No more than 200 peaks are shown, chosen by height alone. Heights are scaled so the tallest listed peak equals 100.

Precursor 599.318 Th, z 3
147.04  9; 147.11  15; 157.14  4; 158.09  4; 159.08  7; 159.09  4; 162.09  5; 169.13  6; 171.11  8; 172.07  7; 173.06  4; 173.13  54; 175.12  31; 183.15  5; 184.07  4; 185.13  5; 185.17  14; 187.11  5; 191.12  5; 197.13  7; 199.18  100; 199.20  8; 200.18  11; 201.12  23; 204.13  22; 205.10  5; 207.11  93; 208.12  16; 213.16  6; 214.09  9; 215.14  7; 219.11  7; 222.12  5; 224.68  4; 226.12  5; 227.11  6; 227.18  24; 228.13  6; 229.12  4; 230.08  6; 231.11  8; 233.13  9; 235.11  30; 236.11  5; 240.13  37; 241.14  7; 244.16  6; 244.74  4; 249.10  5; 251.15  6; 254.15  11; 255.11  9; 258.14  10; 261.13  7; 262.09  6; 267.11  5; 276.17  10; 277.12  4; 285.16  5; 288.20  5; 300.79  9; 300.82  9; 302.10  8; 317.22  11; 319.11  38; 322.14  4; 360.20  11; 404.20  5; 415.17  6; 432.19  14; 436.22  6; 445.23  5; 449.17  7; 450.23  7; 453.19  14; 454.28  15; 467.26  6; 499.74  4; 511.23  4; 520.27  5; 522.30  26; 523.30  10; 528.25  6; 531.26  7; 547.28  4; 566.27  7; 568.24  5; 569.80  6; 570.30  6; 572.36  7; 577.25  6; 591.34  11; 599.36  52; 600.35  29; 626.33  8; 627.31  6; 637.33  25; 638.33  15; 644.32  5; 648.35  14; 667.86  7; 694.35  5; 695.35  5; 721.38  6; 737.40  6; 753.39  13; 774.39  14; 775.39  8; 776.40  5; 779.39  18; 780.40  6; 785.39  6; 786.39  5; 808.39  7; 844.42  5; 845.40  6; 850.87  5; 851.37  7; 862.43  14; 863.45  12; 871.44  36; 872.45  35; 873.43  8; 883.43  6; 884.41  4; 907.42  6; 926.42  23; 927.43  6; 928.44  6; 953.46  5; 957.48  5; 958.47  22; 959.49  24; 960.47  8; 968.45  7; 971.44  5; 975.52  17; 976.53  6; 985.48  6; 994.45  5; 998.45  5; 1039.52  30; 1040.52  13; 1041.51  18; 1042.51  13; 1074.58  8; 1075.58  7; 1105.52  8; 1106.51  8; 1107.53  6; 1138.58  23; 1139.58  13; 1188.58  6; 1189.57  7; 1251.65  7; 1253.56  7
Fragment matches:
* 147.11 = y1
* 187.11 = y2-NH3
* 199.18 = a2
* 200.18 = a2 isotope
* 204.13 = y2
* 227.18 = b2
* 285.16 = internal LGN
* 317.22 = y3
* 319.11 = internal GNM(ox)
* 360.20 = internal M(ox)IV
* 432.19 = internal LGNM(ox)
* 445.23 = internal GHHL
* 454.28 = y4
* 520.27 = y9++
* 528.25 = b5-NH3
* 569.80 = y10++
* 570.30 = y10++ isotope
* 591.34 = y5
* 626.33 = y11++
* 648.35 = y6
* 753.39 = y14-CH4SO++
* 779.39 = y7
* 780.40 = y7 isotope
* 785.39 = y14++
* 862.43 = y8-CH4SO
* 926.42 = y8
* 927.43 = y8 isotope
* 928.44 = y8 2nd isotope
* 975.52 = y9-CH4SO
* 1039.52 = y9
* 1040.52 = y9 isotope
* 1074.58 = y10-CH4SO
* 1075.58 = y10-CH4SO isotope
* 1138.58 = y10
* 1188.58 = b11-NH3
* 1251.65 = y11
Rank 1: LLGNM(ox)IVIM(ox)MGHHLGK
Assignment confidence: highly likely, 95%
Runners-up: none in contention
Modifications: oxidation on M5 and oxidation on M9
Elemental formula: C78H134N22O20S3
Matched intensity: 30%
Backbone bonds with an ion: 12 of 15
Observed mass: 1794.932 Da
Residues the ladder does not order: G3-M5

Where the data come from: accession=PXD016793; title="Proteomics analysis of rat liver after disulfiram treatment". Biological source: Rattus norvegicus. Digestion enzyme: trypsin. The instrument in this experiment was Q Exactive; ions were fragmented by HCD.